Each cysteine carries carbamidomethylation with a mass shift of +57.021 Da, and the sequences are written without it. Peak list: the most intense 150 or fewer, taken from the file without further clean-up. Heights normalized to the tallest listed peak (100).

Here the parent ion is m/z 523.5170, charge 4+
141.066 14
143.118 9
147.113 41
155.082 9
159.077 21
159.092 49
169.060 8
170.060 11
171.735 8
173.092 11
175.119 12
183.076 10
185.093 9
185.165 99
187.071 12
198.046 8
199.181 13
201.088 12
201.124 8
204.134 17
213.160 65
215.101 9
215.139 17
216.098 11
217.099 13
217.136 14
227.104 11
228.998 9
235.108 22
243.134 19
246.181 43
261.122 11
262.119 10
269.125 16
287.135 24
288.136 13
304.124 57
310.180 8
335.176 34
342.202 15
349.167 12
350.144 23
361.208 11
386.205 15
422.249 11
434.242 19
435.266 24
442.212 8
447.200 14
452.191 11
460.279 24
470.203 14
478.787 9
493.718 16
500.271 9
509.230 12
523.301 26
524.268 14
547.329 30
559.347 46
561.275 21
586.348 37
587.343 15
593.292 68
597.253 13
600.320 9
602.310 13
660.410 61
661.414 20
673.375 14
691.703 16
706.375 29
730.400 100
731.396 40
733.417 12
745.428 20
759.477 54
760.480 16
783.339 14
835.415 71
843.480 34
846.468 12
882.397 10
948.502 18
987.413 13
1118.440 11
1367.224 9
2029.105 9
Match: QTHPPQGEEMLLGSPWRK
Chance of being right: 90%
Mods: none
Calculated monoisotopic mass: 2090.0367 Da
Intensity explained: 22%
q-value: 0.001
Source protein: FRAS1-related extracellular matrix protein 2 (FREM2, F1MFH3)
Location: 614-631
Taxon: Bos taurus
Order not fixed by the main ion series: Q1-P5, Q6-M10, P15-R17
Marked peaks: 147.113 is y(1) +K, 586.348 is y(4) +PWR, 673.375 is y(5) +S, 730.400 is y(6) +G, 843.480 is y(7) +L, 422.249 is y(7)++, 478.787 is y(8)++ +L, 561.275 is b(5), 600.320 is y(10)-NH3++, 349.167 is b(3)-H2O, 350.144 is b(3)-NH3, 447.200 is b(4)-NH3, 987.413 is b(9)-NH3, 493.718 is b(9)-H2O++, 1118.440 is b(10)-NH3, 159.092 is imm W
Likely co-fragmented peptide: EATWVVDVK/2 at m/z 523.78, with 201.088 is b(2), 246.181 is y(2), 361.208 is y(3), 460.279 is y(4), 559.347 is y(5), 745.428 is y(6), 846.468 is y(7)

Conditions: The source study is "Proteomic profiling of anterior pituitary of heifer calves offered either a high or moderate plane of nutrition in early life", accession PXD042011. Organism of origin: Bos taurus. Sample conditions: material: anterior pituitary; time: 21 weeks of age. The protein sample was treated with trypsin for digestion. The instrument was Q Exactive HF, and the fragmentation method was HCD.